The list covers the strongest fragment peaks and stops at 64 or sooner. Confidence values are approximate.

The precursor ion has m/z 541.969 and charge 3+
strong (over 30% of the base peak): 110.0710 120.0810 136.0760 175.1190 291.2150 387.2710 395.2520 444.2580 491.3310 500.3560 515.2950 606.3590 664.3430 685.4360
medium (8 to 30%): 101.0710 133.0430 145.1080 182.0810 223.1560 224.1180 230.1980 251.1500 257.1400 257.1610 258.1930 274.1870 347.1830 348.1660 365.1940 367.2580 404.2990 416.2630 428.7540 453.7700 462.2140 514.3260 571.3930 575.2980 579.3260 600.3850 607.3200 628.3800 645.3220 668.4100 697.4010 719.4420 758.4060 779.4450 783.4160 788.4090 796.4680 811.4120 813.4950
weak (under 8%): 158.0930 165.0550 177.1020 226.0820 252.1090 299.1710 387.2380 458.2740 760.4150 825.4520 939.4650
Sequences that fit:
1. [iTRAQ4plex]-LGEYGFQNAILVR 50%
2. [iTRAQ4plex]-LGEYGFQNALIVR 50%
Fragment ions (best match): Q immonium 101.0710; F immonium 120.0810; Y immonium 136.0760; whole tag 145.1080; y1-NH3 158.0930; y1 175.1190; a1 230.1980; y2-NH3 257.1610; b1 258.1930; y2 274.1870; internal-NAI 299.1710; y3 387.2710; a3 416.2630; b3 444.2580; y4 500.3560; y5 571.3930; a4 579.3260; b4 607.3200; b5 664.3430; y6-NH3 668.4100; y6 685.4360; a6 783.4160; y7-NH3 796.4680; b6 811.4120; y7 813.4950; b7 939.4650

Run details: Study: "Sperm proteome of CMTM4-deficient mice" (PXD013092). The sample derives from Mus musculus. Cmtm4 knockout mice made by CRISPR-Cas9 show male infertility. Sperm proteins from pooled knockout and wild-type mice were compared by iTRAQ-labelled quantitative proteomics. The sample: material: sperm; itraq mix: Cmtm4 knockout and wild type. The peptides come from proteins digested with trypsin. Recorded on Q Exactive.